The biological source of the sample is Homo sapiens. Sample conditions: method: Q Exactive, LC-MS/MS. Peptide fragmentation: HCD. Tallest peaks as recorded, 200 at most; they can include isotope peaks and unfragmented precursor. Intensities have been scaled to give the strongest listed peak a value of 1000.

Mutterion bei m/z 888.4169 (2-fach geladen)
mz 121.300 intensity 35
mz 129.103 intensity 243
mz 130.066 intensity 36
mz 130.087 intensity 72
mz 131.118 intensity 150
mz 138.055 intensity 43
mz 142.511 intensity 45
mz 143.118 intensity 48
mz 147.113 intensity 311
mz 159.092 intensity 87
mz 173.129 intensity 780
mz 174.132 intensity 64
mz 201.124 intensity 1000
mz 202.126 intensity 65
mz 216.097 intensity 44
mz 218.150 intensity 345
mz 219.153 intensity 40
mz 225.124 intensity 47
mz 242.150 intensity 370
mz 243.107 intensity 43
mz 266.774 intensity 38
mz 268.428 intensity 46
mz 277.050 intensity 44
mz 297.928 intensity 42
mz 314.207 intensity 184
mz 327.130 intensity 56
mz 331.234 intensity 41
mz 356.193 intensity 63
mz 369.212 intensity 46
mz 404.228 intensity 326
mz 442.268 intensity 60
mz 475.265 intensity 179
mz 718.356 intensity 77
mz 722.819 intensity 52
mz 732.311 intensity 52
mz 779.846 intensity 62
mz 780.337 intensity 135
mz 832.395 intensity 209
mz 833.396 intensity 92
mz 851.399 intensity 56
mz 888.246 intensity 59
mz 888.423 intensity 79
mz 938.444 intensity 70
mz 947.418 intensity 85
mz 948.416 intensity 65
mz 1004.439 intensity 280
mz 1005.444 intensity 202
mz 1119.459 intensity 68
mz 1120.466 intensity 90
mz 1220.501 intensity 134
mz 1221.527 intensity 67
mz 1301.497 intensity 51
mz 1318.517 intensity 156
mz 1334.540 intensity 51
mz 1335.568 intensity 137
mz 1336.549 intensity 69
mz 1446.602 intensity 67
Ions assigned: 129.103 y1-H2O | 130.087 y1-NH3 | 147.113 y1 | 159.092 immonium W | 173.129 a2 | 174.132 a2 M+1 | 201.124 b2 | 202.126 b2 M+1 | 216.097 int NT | 218.150 y2 | 219.153 y2 M+1 | 242.150 int LQ | 243.107 int QN | 314.207 b3 | 356.193 int LQN | 404.228 y3 | 442.268 b4 | 475.265 y4 | 718.356 y6 | 722.819 y13-H2O++ | 779.846 y14-NH3++ | 832.395 y7 | 833.396 y7 M+1 | 947.418 y8 | 948.416 y8 M+1 | 1004.439 y9 | 1005.444 y9 M+1 | 1119.459 y10 | 1120.466 y10 M+1 | 1220.501 y11 | 1334.540 y12
Match: TVLQNTDGN[Deamidated]NNEAWAK
Estimated probability: 0.95
Elemental formula: C74H114N22O29
Calculated mass: 1774.8122 Da
Bonds covered: 13 of 15
Observed mass: 1774.819 Da
Order taken from the database: T1-V2, N11-E12